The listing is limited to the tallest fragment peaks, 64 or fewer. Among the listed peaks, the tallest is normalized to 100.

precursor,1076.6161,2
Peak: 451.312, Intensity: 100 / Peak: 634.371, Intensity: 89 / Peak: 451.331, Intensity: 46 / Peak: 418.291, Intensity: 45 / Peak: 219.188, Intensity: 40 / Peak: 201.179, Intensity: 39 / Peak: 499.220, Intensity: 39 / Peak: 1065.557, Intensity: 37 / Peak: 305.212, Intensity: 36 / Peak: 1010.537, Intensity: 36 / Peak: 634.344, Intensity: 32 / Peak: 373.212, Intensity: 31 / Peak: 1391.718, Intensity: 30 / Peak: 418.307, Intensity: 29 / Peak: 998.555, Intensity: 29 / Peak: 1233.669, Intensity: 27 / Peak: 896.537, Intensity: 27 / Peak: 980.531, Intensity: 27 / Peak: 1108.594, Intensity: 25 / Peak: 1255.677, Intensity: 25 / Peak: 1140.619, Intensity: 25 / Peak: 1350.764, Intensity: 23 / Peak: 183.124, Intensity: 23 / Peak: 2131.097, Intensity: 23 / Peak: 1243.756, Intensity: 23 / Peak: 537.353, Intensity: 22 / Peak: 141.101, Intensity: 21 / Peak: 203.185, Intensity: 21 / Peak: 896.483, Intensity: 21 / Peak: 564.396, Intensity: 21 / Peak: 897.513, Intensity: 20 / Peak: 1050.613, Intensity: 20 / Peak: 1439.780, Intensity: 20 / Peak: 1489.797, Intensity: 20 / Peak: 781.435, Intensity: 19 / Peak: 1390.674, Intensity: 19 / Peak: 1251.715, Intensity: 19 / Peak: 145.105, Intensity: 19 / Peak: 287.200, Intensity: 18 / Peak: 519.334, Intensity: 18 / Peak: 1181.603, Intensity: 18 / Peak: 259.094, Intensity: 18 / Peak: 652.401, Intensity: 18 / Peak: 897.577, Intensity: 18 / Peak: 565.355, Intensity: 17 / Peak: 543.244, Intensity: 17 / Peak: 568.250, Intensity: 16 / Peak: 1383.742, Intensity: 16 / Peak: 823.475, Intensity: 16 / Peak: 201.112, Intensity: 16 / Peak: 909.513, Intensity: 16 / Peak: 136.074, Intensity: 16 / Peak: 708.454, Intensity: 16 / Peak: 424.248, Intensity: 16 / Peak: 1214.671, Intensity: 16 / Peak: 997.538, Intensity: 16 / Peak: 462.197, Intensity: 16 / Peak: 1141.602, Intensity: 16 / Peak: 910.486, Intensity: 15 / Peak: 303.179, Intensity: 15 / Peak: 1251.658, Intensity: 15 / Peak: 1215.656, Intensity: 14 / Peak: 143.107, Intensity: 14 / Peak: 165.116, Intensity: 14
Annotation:
  451.312 y1 +K[iTRAQ8plex]
  564.396 y2 +I
  897.577 y5 +SFV
  1243.756 y8 +AQF
  418.291 b1 +[iTRAQ8plex]-L
  519.334 b2 +T
  634.371 b3 +N[Deamidated]
  781.435 b4 +F
  909.513 b5 +Q
  980.531 b6 +A
  1108.594 b7 +Q
  1255.677 b8 +F
  462.197 int N[Deamidated]FQA
  305.212 whole tag
Candidate: [iTRAQ8plex]-LTN[Deamidated]FQAQFSFVIK[iTRAQ8plex]
Confidence: 99%
Formula: C88[13C]14H158N22[15N]2O26
Calculated mass: 2151.2190 Da
Mass error: -0.6 ppm
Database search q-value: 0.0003

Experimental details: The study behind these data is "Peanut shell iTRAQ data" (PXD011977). Source organism: Arachis hypogaea. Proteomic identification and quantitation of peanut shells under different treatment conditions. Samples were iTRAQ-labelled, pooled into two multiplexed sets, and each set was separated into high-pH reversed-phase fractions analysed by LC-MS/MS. The proteins were cleaved with trypsin. Instrument of acquisition: TripleTOF 5600.